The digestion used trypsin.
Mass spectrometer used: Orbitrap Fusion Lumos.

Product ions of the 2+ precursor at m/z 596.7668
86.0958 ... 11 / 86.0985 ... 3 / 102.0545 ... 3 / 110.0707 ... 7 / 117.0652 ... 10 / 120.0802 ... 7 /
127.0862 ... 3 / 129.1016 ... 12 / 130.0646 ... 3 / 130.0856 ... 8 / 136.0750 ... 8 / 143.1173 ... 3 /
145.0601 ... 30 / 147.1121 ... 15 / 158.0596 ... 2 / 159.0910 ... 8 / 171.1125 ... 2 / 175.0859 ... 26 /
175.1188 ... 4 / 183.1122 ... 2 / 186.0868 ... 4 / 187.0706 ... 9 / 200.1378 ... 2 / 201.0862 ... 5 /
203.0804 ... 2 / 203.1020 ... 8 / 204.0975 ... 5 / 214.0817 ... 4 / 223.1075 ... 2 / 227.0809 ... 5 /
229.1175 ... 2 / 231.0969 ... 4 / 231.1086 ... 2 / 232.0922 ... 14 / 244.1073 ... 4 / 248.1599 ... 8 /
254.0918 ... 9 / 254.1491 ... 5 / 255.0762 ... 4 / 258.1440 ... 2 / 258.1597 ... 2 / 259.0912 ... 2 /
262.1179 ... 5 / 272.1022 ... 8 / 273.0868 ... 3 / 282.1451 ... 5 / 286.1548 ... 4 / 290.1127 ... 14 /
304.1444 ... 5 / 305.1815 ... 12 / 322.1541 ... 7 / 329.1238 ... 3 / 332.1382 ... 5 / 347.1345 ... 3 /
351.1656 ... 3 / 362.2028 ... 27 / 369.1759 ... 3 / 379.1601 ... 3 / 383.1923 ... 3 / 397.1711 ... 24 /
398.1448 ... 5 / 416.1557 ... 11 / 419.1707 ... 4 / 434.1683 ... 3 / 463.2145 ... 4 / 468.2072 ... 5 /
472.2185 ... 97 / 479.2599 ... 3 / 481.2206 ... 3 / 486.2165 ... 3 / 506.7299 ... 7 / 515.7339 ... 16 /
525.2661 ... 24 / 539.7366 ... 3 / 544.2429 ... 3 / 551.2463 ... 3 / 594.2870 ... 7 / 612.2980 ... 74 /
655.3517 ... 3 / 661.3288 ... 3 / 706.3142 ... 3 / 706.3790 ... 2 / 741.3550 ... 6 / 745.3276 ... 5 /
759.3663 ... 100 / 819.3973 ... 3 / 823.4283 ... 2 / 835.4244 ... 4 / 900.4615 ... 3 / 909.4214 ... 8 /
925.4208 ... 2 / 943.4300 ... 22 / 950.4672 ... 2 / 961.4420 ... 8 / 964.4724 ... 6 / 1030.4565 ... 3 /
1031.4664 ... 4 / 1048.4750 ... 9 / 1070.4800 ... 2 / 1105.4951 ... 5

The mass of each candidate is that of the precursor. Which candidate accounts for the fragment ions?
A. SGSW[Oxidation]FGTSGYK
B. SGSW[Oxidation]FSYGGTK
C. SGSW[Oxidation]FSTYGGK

Best fit: B
Tally of matched b and y ions: 10 for A, 14 for B and 11 for C.

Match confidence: highly likely, 90%
Fragment annotation:
m/z 117.0652: a2
m/z 120.0802: imm F
m/z 129.1016: y1-H2O
m/z 130.0856: y1-NH3
m/z 136.0750: imm Y
m/z 145.0601: b2
m/z 147.1121: y1
m/z 159.0910: imm W
m/z 204.0975: a3
m/z 214.0817: b3-H2O
m/z 232.0922: b3
m/z 248.1599: y2
m/z 262.1179: internal SW[Oxidation]-CO
m/z 272.1022: internal SW[Oxidation]-H2O
m/z 290.1127: internal SW[Oxidation]
m/z 305.1815: y3
m/z 329.1238: internal GSW[Oxidation]-H2O
m/z 347.1345: internal GSW[Oxidation]
m/z 362.2028: y4
m/z 379.1601: internal YGGT
m/z 416.1557: b4-H2O
m/z 434.1683: b4
m/z 472.2185: y8-H2O++
m/z 481.2206: y8++
m/z 515.7339: y9-H2O++
m/z 525.2661: y5
m/z 544.2429: y10-H2O++
m/z 594.2870: y6-H2O
m/z 612.2980: y6
m/z 741.3550: y7-H2O
m/z 759.3663: y7
m/z 943.4300: y8-H2O
m/z 961.4420: y8
m/z 1030.4565: y9-H2O
m/z 1031.4664: y9-H2O iso1
m/z 1048.4750: y9
m/z 1105.4951: y10